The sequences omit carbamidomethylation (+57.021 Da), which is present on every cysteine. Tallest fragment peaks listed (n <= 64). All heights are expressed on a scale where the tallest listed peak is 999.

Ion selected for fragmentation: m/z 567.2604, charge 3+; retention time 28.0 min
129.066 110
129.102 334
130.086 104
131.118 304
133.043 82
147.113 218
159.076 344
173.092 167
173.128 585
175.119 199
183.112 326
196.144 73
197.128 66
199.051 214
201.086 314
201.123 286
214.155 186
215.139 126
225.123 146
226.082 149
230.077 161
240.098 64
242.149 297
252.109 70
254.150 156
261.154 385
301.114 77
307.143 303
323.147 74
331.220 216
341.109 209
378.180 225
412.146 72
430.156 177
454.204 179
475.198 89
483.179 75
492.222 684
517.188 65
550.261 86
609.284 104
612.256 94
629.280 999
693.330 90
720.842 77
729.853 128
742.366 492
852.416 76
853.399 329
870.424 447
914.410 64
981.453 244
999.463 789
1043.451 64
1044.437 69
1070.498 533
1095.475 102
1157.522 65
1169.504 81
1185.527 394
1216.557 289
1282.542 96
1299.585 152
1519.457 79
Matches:
- ISAENDAEQLHNACK (99%)
PTMs: only the fixed ones; Formula: C68H110N22O27S; Matched intensity: 71%; Bonds covered: 12 of 14; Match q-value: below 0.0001; Neutral mass: 1698.759 Da; Residues whose order the peaks leave open: I1-S2, A3-E4
Peak assignments:
y_1-H2O	129.102
y_1-NH3	130.086
imm(C(cam))	133.043
y_1	147.113
internal SA	159.076
internal AE-CO	173.092
a_2	173.128
b_2-H2O	183.112
internal AE	201.086
b_2	201.123
internal QL-CO	214.155
internal ND	230.077
internal QL	242.149
internal HN	252.109
b_3-H2O	254.150
internal NDA	301.114
y_2	307.143
internal HNA	323.147
y_3	378.180
internal AEND	430.156
y_4-NH3	475.198
internal HNAC	483.179
y_4	492.222
b_6-H2O	612.256
y_5	629.280
y_6	742.366
y_7-NH3	853.399
y_7	870.424
y_8-H2O	981.453
y_8	999.463
y_9	1070.498
y_10	1185.527
y_11-NH3	1282.542
y_11	1299.585

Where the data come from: The material is from Schistosoma mansoni. Conditions of this sample: material: esophageal fragment of adult worm; time: adult, 45 days after mouse infection. Cleaved with trypsin. Instrument used: Q Exactive HF.